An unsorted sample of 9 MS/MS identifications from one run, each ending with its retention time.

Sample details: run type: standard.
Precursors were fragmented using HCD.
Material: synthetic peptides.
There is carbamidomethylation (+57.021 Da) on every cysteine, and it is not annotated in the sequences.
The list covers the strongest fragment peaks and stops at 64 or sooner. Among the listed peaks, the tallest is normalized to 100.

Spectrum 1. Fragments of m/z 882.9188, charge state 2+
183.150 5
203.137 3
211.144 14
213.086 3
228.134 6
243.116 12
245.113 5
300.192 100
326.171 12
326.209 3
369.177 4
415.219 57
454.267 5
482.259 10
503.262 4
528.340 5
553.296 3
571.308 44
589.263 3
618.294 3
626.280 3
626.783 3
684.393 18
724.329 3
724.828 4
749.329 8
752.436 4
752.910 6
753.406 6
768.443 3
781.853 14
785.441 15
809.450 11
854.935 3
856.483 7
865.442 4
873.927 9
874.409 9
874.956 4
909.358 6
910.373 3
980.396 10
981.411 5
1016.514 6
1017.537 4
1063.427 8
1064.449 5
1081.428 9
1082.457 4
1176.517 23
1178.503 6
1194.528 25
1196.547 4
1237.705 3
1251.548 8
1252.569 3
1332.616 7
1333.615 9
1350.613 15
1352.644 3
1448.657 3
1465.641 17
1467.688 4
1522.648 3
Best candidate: VQFQDMCATIGVDPLA (very high, 99%)
Fragment annotation: 203.137 y2, 300.192 y3, 415.219 y4, 571.308 y6, 684.393 y7, 785.441 y8, 856.483 y9, 1016.514 y10, 228.134 b2, 503.262 b4, 618.294 b5, 749.329 b6, 909.358 b7, 980.396 b8, 1194.528 b10, 1251.548 b11, 1350.613 b12, 1465.641 b13, 553.296 y6-H2O, 1063.427 b9-H2O, 1176.517 b10-H2O, 1332.616 b12-H2O, 874.409 p-NH3^2+, 183.150 PL-CO internal, 211.144 PL internal, 213.086 DP internal, 326.171 DPL internal, 369.177 GVDP internal, 1333.615 b12-H2O isotope
Elution time: 51.8 minutes

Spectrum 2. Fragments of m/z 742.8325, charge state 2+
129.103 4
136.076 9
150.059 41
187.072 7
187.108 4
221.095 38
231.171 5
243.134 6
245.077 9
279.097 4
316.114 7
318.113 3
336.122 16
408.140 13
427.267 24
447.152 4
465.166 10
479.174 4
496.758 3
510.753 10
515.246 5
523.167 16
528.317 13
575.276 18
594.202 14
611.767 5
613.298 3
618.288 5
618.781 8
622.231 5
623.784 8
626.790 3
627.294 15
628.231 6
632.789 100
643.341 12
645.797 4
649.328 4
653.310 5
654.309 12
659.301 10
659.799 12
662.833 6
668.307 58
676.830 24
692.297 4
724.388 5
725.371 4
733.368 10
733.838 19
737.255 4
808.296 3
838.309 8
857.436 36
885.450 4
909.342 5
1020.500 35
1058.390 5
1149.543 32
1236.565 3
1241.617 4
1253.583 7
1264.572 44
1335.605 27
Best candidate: KANITDVDYEDAM (very high, 99%)
Fragment annotation: 150.059 y1, 221.095 y2, 336.122 y3, 465.166 y4, 628.231 y5, 1058.390 y9, 427.267 b4, 528.317 b5, 643.341 b6, 857.436 b8, 1020.500 b9, 510.753 b9^2+, 1149.543 b10, 575.276 b10^2+, 1264.572 b11, 632.789 b11^2+, 1335.605 b12, 668.307 b12^2+, 318.113 y3-H2O, 447.152 y4-H2O, 623.784 b11-H2O^2+, 659.301 b12-H2O^2+, 659.799 b12-NH3^2+, 187.072 DA internal, 245.077 ED internal, 279.097 DY internal, 316.114 EDA internal, 408.140 DYE internal, 479.174 YEDA internal, 523.167 DYED internal, 136.076 Y immonium
Elution time: 33.6 minutes

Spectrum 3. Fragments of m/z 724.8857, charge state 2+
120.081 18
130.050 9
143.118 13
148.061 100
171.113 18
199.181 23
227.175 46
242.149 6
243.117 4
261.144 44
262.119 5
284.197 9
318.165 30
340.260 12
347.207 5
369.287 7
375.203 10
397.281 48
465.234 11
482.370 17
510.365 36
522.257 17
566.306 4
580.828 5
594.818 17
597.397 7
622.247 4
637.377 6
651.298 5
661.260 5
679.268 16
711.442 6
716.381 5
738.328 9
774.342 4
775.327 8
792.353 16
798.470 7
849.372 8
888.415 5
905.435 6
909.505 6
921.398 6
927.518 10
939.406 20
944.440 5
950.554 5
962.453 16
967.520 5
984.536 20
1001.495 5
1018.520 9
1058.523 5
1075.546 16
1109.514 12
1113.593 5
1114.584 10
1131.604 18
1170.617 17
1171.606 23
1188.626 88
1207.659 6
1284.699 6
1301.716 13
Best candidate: LIIGISNSEGFGLE (very high, 99%)
Fragment annotation: 148.061 y1, 261.144 y2, 318.165 y3, 465.234 y4, 522.257 y5, 651.298 y6, 738.328 y7, 939.406 y9, 1109.514 y11, 227.175 b2, 340.260 b3, 397.281 b4, 510.365 b5, 597.397 b6, 711.442 b7, 798.470 b8, 927.518 b9, 984.536 b10, 1131.604 b11, 1188.626 b12, 1301.716 b13, 130.050 y1-H2O, 921.398 y9-H2O, 909.505 b9-H2O, 1113.593 b11-H2O, 1114.584 b11-NH3, 1170.617 b12-H2O, 1171.606 b12-NH3, 199.181 a2, 369.287 a4, 482.370 a5, 143.118 IG-CO internal, 171.113 IG internal, 262.119 GFG internal, 284.197 IIG internal, 375.203 GFGL internal, 120.081 F immonium
Elution time: 53.8 minutes

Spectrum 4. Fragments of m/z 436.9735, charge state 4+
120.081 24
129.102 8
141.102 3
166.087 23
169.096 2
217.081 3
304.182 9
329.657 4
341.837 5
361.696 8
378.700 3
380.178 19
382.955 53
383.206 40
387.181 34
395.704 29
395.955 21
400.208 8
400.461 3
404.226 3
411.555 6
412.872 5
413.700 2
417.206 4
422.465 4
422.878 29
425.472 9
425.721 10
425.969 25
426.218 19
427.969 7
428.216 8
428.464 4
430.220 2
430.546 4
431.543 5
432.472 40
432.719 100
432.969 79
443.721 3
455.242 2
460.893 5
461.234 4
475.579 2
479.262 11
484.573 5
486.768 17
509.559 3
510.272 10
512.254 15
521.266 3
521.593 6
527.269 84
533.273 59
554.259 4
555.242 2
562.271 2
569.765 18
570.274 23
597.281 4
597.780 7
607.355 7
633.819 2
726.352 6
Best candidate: TDRREDIHDKNAKF (very high, 99%)
Fragment annotation: 166.087 y1, 479.262 y4, 607.355 y5, 304.182 y5^2+, 361.696 y6^2+, 430.220 y7^2+, 486.768 y8^2+, 510.272 y12^3+, 382.955 y12^4+, 217.081 b2, 387.181 b6^2+, 443.721 b7^2+, 512.254 b8^2+, 341.837 b8^3+, 569.765 b9^2+, 380.178 b9^3+, 633.819 b10^2+, 422.878 b10^3+, 460.893 b11^3+, 726.352 b12^2+, 484.573 b12^3+, 527.269 b13^3+, 432.472 p-H2O^4+, 432.719 p-NH3^4+, 120.081 F immonium, 383.206 y12^4+ isotope, 432.969 p-NH3^4+ isotope
Elution time: 12.9 minutes

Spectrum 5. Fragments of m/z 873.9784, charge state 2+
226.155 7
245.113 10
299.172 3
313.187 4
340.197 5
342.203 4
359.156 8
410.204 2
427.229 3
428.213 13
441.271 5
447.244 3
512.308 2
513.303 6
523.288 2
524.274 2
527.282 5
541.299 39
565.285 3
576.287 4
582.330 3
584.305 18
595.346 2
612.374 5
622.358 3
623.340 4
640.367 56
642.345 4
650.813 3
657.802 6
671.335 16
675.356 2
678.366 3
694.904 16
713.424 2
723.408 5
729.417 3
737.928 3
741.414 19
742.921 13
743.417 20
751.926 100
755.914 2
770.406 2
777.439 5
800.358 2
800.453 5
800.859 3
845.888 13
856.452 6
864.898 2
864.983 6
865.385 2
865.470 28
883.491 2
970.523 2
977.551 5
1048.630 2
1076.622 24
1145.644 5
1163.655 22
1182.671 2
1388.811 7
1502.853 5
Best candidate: VHRGDIVSLVSPKNPE (very high, 99%)
Fragment annotation: 245.113 y2, 359.156 y3, 584.305 y5, 671.335 y6, 770.406 y7, 883.491 y8, 970.523 y9, 1182.671 y11, 755.914 y14^2+, 565.285 b5, 678.366 b6, 777.439 b7, 977.551 b9, 1076.622 b10, 1163.655 b11, 582.330 b11^2+, 1388.811 b13, 694.904 b13^2+, 1502.853 b14, 751.926 b14^2+, 800.453 b15^2+, 1145.644 b11-H2O, 742.921 b14-H2O^2+, 743.417 b14-NH3^2+, 1048.630 a10, 865.470 p-NH3^2+, 226.155 PK internal, 313.187 SPK internal, 340.197 PKN internal, 427.229 SPKN internal
Elution time: 30.1 minutes

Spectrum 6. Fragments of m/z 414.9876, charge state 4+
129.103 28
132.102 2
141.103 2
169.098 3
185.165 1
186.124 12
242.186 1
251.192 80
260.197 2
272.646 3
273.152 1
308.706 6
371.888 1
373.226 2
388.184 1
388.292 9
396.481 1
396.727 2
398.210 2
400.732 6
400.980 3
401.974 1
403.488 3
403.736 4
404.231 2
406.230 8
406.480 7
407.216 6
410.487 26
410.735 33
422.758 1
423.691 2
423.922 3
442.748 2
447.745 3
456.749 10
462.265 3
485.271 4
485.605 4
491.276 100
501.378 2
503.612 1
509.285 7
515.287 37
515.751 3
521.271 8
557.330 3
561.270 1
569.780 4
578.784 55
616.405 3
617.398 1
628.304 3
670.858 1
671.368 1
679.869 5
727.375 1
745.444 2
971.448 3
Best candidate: GKSDRPATVEDLKKL (very high, 99%)
Fragment annotation: 132.102 y1, 260.197 y2, 388.292 y3, 501.378 y4, 251.192 y4^2+, 616.405 y5, 308.706 y5^2+, 745.444 y6, 373.226 y6^2+, 422.758 y7^2+, 557.330 y10^2+, 371.888 y10^3+, 423.922 y11^3+, 462.265 y12^3+, 491.276 y13^3+, 400.732 y14^4+, 186.124 b2, 388.184 b4, 272.646 b5^2+, 407.216 b8^2+, 456.749 b9^2+, 521.271 b10^2+, 578.784 b11^2+, 509.285 b14^3+, 242.186 y2-H2O, 169.098 b2-NH3, 398.210 b8-H2O^2+, 447.745 b9-H2O^2+, 569.780 b11-H2O^2+, 410.487 p-H2O^4+, 410.735 p-NH3^4+, 400.980 y14^4+ isotope
Elution time: 24.4 minutes

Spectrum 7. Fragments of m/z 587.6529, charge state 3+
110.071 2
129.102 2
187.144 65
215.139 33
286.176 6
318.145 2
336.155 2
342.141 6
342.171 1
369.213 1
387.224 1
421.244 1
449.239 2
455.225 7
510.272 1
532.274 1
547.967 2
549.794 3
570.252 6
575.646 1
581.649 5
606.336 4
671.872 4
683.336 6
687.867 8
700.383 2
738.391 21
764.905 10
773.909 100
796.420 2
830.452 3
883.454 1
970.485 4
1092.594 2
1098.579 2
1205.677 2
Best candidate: TLATYIKSSLLDIHGE (very high, 99%)
Fragment annotation: 342.141 y3, 455.225 y4, 570.252 y5, 683.336 y6, 342.171 y6^2+, 796.420 y7, 883.454 y8, 970.485 y9, 1098.579 y10, 549.794 y10^2+, 606.336 y11^2+, 687.867 y12^2+, 738.391 y13^2+, 773.909 y14^2+, 830.452 y15^2+, 215.139 b2, 286.176 b3, 387.224 b4, 764.905 y14-H2O^2+, 369.213 b4-H2O, 532.274 b5-H2O, 187.144 a2, 581.649 p-H2O^3+, 318.145 ATY-H2O internal, 336.155 ATY internal, 449.239 LATY internal, 110.071 H immonium
Elution time: 46.8 minutes

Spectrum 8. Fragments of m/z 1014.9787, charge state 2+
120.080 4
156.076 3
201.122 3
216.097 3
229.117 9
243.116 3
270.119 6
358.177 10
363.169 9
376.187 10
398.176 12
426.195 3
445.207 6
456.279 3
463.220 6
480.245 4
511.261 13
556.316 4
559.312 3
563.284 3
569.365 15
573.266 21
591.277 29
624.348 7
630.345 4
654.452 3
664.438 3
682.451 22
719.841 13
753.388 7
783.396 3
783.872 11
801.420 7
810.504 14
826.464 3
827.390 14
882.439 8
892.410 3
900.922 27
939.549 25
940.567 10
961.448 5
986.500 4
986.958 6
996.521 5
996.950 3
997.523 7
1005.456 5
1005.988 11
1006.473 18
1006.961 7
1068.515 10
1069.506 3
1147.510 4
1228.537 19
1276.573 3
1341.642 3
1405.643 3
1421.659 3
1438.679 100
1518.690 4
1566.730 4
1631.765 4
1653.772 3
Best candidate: EVFSQPICWEELLQNH (very high, 99%)
Fragment annotation: 156.076 y1, 270.119 y2, 398.176 y3, 511.261 y4, 624.348 y5, 753.388 y6, 882.439 y7, 1068.515 y8, 1228.537 y9, 1341.642 y10, 1438.679 y11, 719.841 y11^2+, 1566.730 y12, 783.872 y12^2+, 1653.772 y13, 827.390 y13^2+, 900.922 y14^2+, 229.117 b2, 376.187 b3, 463.220 b4, 591.277 b5, 801.420 b7, 961.448 b8, 1147.510 b9, 1276.573 b10, 1518.690 b12, 1631.765 b13, 1421.659 y11-NH3, 892.410 y14-NH3^2+, 358.177 b3-H2O, 445.207 b4-H2O, 573.266 b5-H2O, 783.396 b7-H2O, 201.122 a2, 563.284 a5, 1005.988 p-H2O^2+, 1006.473 p-NH3^2+, 216.097 SQ internal, 363.169 FSQ internal, 120.080 F immonium
Elution time: 53.5 minutes

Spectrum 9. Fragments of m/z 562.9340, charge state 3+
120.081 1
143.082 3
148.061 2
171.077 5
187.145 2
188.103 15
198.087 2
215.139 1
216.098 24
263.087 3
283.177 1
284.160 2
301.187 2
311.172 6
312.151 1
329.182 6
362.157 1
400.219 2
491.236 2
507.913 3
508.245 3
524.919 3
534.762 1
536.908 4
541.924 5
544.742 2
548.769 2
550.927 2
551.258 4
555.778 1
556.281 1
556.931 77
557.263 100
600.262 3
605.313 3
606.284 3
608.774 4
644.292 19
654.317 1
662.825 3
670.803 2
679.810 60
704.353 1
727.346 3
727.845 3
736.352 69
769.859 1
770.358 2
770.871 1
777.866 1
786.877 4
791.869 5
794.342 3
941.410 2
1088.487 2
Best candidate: NTLAAQFFGHTHVDE (very high, 99%)
Fragment annotation: 148.061 y1, 263.087 y2, 362.157 y3, 600.262 y5, 794.342 y7, 941.410 y8, 1088.487 y9, 544.742 y9^2+, 608.774 y10^2+, 644.292 y11^2+, 679.810 y12^2+, 736.352 y13^2+, 491.236 y13^3+, 786.877 y14^2+, 524.919 y14^3+, 216.098 b2, 329.182 b3, 400.219 b4, 670.803 y12-H2O^2+, 727.346 y13-H2O^2+, 727.845 y13-NH3^2+, 777.866 y14-H2O^2+, 198.087 b2-H2O, 311.172 b3-H2O, 654.317 b12-H2O^2+, 188.103 a2, 301.187 a3, 556.931 p-H2O^3+, 557.263 p-NH3^3+, 143.082 AA internal, 187.145 TL-CO internal, 215.139 TL internal, 120.081 F immonium
Elution time: 38.4 minutes